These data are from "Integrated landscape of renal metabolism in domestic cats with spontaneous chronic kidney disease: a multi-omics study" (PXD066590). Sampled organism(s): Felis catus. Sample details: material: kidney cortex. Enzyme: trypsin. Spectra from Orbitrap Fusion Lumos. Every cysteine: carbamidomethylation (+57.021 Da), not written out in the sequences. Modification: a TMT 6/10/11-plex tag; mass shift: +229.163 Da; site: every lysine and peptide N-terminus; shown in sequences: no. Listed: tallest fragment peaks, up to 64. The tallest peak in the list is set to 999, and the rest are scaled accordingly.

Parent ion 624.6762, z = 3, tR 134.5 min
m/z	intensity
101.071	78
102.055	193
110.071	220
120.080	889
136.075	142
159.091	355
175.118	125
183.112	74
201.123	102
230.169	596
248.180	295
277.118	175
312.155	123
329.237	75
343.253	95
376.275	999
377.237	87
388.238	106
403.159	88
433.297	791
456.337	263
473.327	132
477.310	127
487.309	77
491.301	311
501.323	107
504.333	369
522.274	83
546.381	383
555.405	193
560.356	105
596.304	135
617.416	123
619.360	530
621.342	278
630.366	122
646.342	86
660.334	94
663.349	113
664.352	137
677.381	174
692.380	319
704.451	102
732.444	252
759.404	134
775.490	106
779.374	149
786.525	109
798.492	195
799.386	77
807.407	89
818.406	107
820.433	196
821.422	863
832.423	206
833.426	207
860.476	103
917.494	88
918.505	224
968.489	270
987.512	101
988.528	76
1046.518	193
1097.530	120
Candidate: EYVAQ[Deamidated]FEASALGK (prob. 0.99)
Mods: deamidation on Q5
Chemical formula: C80[13C]8H136N16[15N]2O26
Calculated mass: 1871.0082 Da
Mass error: -0.8 ppm
Bond coverage: 11 of 12
Protein match: Apolipoprotein A-I (APOA1, A0ABI7YH13)
Taxon: Felis catus
Stretches of unproven order: E1-Y2
Annotated peaks: 376.275 (y1 +K) | 433.297 (y2 +G) | 546.381 (y3 +L) | 617.416 (y4 +A) | 704.451 (y5 +S) | 775.490 (y6 +A) | 522.274 (b2 +EY) | 621.342 (b3 +V) | 692.380 (b4 +A) | 821.422 (b5 +Q[Deamidated]) | 968.489 (b6 +F) | 1097.530 (b7 +E) | 102.055 (imm. E) | 120.080 (imm. F) | 136.075 (imm. Y) | 230.169 (whole tag)